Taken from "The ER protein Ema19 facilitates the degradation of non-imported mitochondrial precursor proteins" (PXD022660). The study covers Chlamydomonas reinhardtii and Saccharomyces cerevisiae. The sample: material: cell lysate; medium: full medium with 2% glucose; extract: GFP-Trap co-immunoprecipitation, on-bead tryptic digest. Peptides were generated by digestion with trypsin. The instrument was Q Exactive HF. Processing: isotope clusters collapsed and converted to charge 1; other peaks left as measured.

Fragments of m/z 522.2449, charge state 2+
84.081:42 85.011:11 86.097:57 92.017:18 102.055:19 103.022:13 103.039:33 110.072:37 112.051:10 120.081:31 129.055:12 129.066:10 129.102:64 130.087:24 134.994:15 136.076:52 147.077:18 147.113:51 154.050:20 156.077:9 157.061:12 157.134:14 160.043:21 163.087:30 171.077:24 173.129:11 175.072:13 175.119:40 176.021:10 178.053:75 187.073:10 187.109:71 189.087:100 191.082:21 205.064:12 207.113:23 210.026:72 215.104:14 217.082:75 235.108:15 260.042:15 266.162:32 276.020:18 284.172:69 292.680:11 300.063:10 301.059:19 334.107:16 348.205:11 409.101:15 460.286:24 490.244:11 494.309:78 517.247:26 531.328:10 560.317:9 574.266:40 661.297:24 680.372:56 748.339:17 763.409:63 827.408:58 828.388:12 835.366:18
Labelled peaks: 189.087 (a2) | 494.309 (y4) | 217.082 (b2) | 284.172 (y2) | 129.102 (y1-H2O) | 763.409 (y7-CH4SO) | 827.408 (y7) | 86.097 (imm(L/I)) | 680.372 (y6) | 147.113 (y1) | 84.081 (imm(K-NH3)) | 110.072 (imm(H)) | 266.162 (y2-H2O) | 130.087 (y1-NH3) | 102.055 (imm(E)) | 334.107 (int(EM[+15.9949]G)) | 490.244 (precursor-CH4SO++) | 348.205 (int(PIH))
Shortlist:
- SEM[+15.9949]GEPIHK, 99%
Modified residues: oxidation on M3
Formula: C43H70N12O16S
Monoisotopic mass: 1042.4753 Da
Precursor mass error: -0.1 ppm
Cleavages seen: 5 of 8
Source protein: Fatty acid synthase subunit beta (FAS1, P07149)
Precursor neutral mass: 1042.475 Da
Order not fixed by the main ion series: S1-E2, G4-E5, P6-I7